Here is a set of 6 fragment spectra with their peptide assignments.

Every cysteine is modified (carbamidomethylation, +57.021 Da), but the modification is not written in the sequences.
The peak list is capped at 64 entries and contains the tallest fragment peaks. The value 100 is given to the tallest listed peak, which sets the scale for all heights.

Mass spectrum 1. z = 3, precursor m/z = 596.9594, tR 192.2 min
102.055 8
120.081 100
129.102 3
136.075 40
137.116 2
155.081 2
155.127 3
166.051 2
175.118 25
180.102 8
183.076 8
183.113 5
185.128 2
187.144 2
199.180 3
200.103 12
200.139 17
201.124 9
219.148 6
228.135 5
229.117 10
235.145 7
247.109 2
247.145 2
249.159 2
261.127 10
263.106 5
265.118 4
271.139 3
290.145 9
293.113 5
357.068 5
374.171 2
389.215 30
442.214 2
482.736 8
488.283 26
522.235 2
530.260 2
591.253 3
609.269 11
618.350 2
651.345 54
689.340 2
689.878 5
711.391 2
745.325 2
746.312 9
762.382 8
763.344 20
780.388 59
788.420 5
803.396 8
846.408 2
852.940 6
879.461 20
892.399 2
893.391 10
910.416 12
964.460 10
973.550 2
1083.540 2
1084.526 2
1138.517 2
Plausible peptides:
1. LM(ox)FNSPGFVEYVVDR - 99%
Annotated peaks:
102.055 → immonium E
120.081 → immonium F
136.075 → immonium Y
155.081 → int(PG)
175.118 → y1
201.124 → int(VE-CO)
219.148 → int(FV-CO)
229.117 → int(VE)
247.145 → int(FV)
261.127 → b2
265.118 → int(EY-CO)
290.145 → y2
293.113 → int(EY)
389.215 → y3
488.283 → y4
522.235 → b4
530.260 → int(PGFVE)
591.253 → b5-H2O
609.269 → b5
651.345 → y5
745.325 → b7-H2O
746.312 → b7-NH3
762.382 → y6-H2O
763.344 → b7
780.388 → y6
846.408 → b8-CH4SO
879.461 → y7
892.399 → b8-H2O
893.391 → b8-NH3
910.416 → b8
1083.540 → y9
1138.517 → b10

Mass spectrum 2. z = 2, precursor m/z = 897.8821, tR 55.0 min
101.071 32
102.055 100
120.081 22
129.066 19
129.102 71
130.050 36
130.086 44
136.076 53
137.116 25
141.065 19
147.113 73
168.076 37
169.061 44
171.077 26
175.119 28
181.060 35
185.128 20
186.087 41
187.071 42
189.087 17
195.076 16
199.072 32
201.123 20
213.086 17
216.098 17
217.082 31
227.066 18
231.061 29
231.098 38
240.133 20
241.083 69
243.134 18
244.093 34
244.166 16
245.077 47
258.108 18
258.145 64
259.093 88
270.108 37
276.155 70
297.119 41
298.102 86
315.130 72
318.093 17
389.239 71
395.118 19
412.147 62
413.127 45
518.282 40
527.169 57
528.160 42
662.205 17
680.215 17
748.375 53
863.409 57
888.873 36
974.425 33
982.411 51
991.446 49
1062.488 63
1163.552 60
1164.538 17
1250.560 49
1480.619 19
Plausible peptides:
1. QGEDN(deam)STAQDTEELEK - 99%
Annotated peaks:
101.071 → a1
102.055 → immonium E
129.102 → y1-H2O
130.086 → y1-NH3
147.113 → y1
168.076 → b2-H2O
169.061 → b2-NH3
171.077 → int(ST-H2O)
186.087 → b2
187.071 → int(GE)
189.087 → int(ST)
199.072 → int(DT-H2O)
213.086 → int(TE-H2O)
216.098 → int(QD-CO)
217.082 → int(DT)
227.066 → int(ED-H2O)
231.061 → int(DN(deam))
231.098 → int(TE)
241.083 → int(EE-H2O)
243.134 → int(EL)
244.093 → int(QD)
245.077 → int(ED)
258.145 → y2-H2O
259.093 → int(EE)
276.155 → y2
297.119 → b3-H2O
298.102 → b3-NH3
315.130 → b3
318.093 → int(DN(deam)S)
389.239 → y3
412.147 → b4-H2O
413.127 → b4-NH3
518.282 → y4
527.169 → b5-H2O
528.160 → b5-NH3
748.375 → y6
863.409 → y7
888.873 → prec-H2O^2
974.425 → y8-NH3
991.446 → y8
1062.488 → y9
1163.552 → y10
1250.560 → y11
1480.619 → y13

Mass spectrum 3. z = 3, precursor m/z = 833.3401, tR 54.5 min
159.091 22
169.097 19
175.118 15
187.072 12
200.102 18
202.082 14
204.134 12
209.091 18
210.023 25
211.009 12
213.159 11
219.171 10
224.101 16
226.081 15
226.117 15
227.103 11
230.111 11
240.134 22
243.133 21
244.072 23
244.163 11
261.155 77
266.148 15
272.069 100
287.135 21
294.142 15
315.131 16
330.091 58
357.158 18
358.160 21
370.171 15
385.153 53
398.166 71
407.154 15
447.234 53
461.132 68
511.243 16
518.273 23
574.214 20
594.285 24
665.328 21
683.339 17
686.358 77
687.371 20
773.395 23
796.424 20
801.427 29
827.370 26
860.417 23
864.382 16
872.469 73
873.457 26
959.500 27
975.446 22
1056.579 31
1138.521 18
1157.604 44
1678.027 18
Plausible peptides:
1. (pyro)-QCLEDSDAGASNEYDSSPAAWNK - 90%
Annotated peaks:
159.091 → immonium W
200.102 → int(AGA)
240.134 → int(PAA)
244.072 → a2
261.155 → y2
272.069 → b2
287.135 → int(AGAS)
315.131 → int(DAGA)
357.158 → a3
358.160 → int(LED)
385.153 → b3
407.154 → int(NEY)
447.234 → y3
518.273 → y4
686.358 → y6
773.395 → y7
860.417 → y8
975.446 → y9
1138.521 → y10

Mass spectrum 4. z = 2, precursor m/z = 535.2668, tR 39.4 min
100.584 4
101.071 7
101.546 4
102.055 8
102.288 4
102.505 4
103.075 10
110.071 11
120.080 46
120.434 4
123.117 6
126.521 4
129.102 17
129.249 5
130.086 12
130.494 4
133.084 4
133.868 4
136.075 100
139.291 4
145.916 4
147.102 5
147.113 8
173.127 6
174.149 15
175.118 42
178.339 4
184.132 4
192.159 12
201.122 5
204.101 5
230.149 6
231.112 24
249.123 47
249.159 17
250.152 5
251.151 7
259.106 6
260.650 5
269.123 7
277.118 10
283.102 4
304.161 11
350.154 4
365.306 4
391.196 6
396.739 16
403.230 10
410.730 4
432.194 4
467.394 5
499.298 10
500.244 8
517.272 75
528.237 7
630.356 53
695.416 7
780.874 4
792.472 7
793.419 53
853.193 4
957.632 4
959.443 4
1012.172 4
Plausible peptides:
1. Q(deam)FYINVER - 99%
Annotated peaks:
102.055 → a1
120.080 → immonium F
136.075 → immonium Y
175.118 → y1
249.123 → a2
259.106 → b2-H2O
277.118 → b2
304.161 → y2
391.196 → int(YIN)
403.230 → y3
500.244 → y4-NH3
517.272 → y4
630.356 → y5
793.419 → y6

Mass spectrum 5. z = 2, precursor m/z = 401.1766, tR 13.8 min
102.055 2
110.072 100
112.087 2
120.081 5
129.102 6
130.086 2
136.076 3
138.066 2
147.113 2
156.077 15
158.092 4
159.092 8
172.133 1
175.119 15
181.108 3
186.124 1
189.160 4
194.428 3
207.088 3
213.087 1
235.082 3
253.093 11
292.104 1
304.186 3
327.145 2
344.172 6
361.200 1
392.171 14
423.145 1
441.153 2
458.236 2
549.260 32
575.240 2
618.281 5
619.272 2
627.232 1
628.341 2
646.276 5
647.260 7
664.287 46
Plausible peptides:
1. HN(deam)GMWR - 95%
Annotated peaks:
110.072 → immonium H
112.087 → immonium R-NH3
158.092 → y1-NH3
159.092 → immonium W
175.119 → y1
235.082 → b2-H2O
253.093 → b2
292.104 → b3-H2O
344.172 → y2-NH3
361.200 → y2
392.171 → prec-H2O^2
423.145 → b4-H2O
441.153 → b4
549.260 → y4
627.232 → b5
647.260 → y5-NH3
664.287 → y5

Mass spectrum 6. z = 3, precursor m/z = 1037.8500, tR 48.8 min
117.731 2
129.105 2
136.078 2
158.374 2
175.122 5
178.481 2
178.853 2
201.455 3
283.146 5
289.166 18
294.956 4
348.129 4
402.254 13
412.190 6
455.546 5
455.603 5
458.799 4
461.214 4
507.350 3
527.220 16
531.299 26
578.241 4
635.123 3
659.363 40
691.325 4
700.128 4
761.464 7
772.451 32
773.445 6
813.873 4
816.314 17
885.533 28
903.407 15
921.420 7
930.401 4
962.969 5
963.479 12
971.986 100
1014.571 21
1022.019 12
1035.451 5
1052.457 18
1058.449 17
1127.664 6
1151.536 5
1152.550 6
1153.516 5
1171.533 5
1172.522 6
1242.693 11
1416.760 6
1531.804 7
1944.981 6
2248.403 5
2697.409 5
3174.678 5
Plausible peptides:
1. (ac)-VMSEMLTELVPTQAEPADLELLQELNR - 90%
Annotated peaks:
175.122 → y1
289.166 → y2
402.254 → y3
531.299 → y4
659.363 → y5
772.451 → y6
885.533 → y7
1014.571 → y8
1127.664 → y9
1242.693 → y10

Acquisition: The sample derives from Homo sapiens. Proteolytic enzyme: trypsin. MS/MS fragmentation: HCD.